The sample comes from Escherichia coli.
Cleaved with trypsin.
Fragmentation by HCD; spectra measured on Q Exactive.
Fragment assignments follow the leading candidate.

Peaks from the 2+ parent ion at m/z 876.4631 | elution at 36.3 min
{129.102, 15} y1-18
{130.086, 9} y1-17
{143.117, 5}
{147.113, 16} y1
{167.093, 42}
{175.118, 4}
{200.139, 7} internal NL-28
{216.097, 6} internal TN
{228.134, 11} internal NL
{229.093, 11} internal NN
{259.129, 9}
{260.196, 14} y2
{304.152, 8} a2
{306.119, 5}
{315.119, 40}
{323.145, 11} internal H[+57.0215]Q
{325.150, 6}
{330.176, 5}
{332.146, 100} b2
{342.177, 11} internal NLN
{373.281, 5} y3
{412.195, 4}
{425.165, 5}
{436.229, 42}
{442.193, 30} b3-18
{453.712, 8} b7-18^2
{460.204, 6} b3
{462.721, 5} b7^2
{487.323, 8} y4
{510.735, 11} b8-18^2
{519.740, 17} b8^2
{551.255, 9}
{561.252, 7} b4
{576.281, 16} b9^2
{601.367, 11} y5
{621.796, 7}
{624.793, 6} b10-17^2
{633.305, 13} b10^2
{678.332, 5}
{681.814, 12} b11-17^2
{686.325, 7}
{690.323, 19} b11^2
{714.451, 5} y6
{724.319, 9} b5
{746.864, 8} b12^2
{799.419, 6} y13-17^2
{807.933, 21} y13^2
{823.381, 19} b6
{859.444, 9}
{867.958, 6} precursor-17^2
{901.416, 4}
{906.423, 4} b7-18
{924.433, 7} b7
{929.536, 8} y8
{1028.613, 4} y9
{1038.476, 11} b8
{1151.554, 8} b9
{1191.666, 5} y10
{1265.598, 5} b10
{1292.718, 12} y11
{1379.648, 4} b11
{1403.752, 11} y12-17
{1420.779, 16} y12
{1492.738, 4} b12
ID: HH[+57.0215]QTYVTNLNNLIK
Conf.: 70%
Other possibilities: H[+57.0215]HQTYVTNLNNLIK (prob. 5%)
The doubt is over which residue is modified.
Observed mass: 1750.912 Da